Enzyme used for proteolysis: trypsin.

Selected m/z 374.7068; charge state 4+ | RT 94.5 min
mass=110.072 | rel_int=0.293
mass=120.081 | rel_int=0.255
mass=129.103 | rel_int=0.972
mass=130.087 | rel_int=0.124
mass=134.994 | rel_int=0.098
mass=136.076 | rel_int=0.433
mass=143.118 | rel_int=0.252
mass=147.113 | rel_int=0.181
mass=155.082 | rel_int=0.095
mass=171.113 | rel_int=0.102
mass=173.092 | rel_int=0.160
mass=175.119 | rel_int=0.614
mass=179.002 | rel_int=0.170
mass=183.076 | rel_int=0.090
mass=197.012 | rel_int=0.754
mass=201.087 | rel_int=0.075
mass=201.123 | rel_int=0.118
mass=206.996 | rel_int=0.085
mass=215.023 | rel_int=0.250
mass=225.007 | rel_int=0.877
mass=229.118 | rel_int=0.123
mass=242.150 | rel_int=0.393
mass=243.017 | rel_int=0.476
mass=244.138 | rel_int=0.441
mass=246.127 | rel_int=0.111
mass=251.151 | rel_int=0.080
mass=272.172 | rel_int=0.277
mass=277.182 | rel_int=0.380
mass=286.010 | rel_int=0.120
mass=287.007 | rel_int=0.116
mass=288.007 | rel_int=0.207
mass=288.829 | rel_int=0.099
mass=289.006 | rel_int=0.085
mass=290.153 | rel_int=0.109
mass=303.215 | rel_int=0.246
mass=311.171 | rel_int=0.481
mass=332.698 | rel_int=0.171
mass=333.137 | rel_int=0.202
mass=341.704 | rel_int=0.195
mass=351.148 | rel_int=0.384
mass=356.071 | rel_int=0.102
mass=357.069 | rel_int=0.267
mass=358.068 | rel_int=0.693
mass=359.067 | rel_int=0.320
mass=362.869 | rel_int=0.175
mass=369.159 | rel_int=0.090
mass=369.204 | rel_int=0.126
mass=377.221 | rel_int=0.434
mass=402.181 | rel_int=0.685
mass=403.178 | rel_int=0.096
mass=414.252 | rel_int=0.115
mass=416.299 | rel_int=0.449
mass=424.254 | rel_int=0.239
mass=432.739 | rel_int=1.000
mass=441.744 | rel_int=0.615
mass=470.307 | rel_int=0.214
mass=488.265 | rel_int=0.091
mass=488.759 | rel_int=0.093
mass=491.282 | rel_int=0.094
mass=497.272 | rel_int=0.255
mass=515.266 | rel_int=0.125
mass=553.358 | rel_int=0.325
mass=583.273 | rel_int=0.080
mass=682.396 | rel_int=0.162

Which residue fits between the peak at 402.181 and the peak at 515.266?
Measured gap 113.085 versus residue mass 113.084: a match to leucine or isoleucine (L/I).

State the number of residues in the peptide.
Length: 12 residues.

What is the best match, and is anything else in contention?
IQC[Carbamidomethyl]IVEAEHLKR
Est. probability: 0.99
Other candidates: none

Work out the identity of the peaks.
175.119 y(1); 303.215 y(2); 416.299 y(3); 553.358 y(4); 277.182 y(4)(2+); 682.396 y(5); 341.704 y(5)(2+); 377.221 y(6)(2+); 441.744 y(7)(2+); 491.282 y(8)(2+); 242.150 b(2); 402.181 b(3); 515.266 b(4); 332.698 y(5)-18(2+); 432.739 y(7)-18(2+); 110.072 immonium H

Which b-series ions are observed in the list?
b2, b3 and b4.

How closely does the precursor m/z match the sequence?
Calculated m/z: 374.7067; error: +0.3 ppm.